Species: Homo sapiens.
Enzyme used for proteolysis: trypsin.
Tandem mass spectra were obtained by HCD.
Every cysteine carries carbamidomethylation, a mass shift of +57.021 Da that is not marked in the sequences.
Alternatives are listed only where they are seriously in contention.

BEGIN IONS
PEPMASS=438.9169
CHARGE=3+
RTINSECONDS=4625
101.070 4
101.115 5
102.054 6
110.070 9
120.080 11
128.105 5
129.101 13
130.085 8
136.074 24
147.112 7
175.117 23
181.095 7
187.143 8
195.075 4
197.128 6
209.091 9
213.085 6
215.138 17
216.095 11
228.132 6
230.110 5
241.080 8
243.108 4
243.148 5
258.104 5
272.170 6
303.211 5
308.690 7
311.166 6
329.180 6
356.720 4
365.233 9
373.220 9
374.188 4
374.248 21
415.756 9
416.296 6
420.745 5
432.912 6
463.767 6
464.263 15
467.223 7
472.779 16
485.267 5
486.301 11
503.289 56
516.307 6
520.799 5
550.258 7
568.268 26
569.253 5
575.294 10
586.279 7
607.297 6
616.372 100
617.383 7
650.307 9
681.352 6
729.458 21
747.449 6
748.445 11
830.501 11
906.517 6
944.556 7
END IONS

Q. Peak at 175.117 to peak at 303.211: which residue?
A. The residue matching the gap of 128.094 is lysine (K), residue mass 128.095.

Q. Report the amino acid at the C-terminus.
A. R, arginine.

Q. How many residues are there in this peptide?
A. The peptide is 11 residues long.

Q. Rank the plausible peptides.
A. QEINTLLEAKR (99%)

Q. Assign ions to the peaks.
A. 175.117 (y1); 303.211 (y2); 374.248 (y3); 503.289 (y4); 616.372 (y5); 308.690 (y5^2); 729.458 (y6); 365.233 (y6^2); 830.501 (y7); 415.756 (y7^2); 944.556 (y8); 472.779 (y8^2); 258.104 (b2); 586.279 (b5); 356.720 (y6-NH3^2); 463.767 (y8-H2O^2); 464.263 (y8-NH3^2); 520.799 (y9-NH3^2); 241.080 (b2-NH3); 467.223 (b4-H2O); 568.268 (b5-H2O); 569.253 (b5-NH3); 681.352 (b6-H2O); 101.070 (a1); 230.110 (a2); 432.912 (prec-H2O^3); 187.143 (int TL-CO); 197.128 (int TL-H2O); 215.138 (int TL); 216.095 (int NT); 228.132 (int IN); 311.166 (int INT-H2O); 329.180 (int INT); 102.054 (imm. E)

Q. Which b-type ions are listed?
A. b2 and b5.

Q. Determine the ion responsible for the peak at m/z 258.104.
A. m/z 258.104 corresponds to b2, i.e. the first 2 residues (QE), charge 1+.

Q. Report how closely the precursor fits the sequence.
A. The deviation from the calculated m/z of 438.9174 is -1.1 ppm.

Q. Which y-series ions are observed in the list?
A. y1, y2, y3, y4, y5, y6, y7 and y8.